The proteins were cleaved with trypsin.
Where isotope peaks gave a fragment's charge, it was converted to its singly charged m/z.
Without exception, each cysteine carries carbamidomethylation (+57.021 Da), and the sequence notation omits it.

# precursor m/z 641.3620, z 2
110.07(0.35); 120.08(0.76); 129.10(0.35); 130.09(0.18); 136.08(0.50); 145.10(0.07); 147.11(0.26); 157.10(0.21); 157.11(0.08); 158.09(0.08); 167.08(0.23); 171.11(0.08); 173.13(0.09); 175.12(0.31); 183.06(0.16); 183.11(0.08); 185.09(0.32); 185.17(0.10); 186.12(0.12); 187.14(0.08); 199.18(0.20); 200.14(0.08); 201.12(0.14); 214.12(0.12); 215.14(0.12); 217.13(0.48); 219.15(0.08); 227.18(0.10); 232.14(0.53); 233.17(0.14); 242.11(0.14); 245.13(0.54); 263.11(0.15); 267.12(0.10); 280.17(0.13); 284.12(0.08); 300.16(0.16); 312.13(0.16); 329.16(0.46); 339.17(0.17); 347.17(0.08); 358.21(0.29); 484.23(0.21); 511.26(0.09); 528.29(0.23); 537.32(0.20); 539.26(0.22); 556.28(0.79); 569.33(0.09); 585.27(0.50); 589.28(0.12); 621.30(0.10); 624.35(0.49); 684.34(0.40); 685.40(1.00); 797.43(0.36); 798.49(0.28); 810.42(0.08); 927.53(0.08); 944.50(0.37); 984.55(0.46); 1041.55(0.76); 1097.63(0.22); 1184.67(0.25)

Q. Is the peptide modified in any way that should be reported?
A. Negative.

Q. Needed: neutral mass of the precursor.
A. Neutral mass: 1280.709 Da; formula: (m/z − 1.00728) × 2.

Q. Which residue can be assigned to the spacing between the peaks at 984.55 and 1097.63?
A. The difference is 113.08, which corresponds to leucine or isoleucine (L/I), residue mass 113.08.

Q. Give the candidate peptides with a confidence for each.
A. PSLGELPAALSAR
Probability: 99%

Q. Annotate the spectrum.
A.
- 175.12: y1
- 685.40: y7
- 798.49: y8
- 927.53: y9
- 984.55: y10
- 1097.63: y11
- 1184.67: y12
- 185.09: b2
- 157.11: y1-H2O
- 158.09: y1-NH3
- 167.08: b2-H2O
- 280.17: b3-H2O
- 157.10: a2
- 300.16: LGE internal

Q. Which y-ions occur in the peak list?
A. y1, y7, y8, y9, y10, y11 and y12.